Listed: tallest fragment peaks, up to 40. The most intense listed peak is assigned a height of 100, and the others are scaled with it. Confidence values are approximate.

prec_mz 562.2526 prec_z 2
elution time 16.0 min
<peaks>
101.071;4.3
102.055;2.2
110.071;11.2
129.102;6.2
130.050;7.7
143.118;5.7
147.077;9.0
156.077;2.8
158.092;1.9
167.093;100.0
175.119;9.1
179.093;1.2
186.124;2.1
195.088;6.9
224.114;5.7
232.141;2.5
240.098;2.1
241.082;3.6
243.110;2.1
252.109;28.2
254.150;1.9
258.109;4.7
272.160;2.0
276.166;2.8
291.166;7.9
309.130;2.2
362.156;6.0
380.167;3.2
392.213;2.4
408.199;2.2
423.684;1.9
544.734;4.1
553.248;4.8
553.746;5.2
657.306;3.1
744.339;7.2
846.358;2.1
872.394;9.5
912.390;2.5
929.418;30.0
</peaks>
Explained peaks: y1 +R 175.119, y2 +G 232.141, y7 657.306, y8 +S 744.339, y9 +Q 872.394, y10 +G 929.418, b2 +H(cam)G 252.109, b3 +Q 380.167, y1-NH3 158.092, y10-NH3 912.390, b3-H2O 362.156, a1 167.093, a2 224.114, precursor-H2O++ 553.248, internal-GH 195.088, immonium Q 101.071, immonium H 110.071, precursor-H2O++ isotope 553.746
Putative peptide: H(cam)GQSGSSGHGR (confidence 0.45); (cam)-HGQSGSSGHGR (confidence 0.40)
The fragments leave the site open.
Protein: Filaggrin-2 (FLG2, Q5D862) | Precursor neutral mass: 1122.491 Da

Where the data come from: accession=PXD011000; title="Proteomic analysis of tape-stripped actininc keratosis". Species: Homo sapiens. Sample conditions: material: skin stratum corneum (tape strip); clinical group: actinic keratosis lesion. Proteins were cut into peptides with trypsin. Mass spectrometer Q Exactive, fragmentation HCD.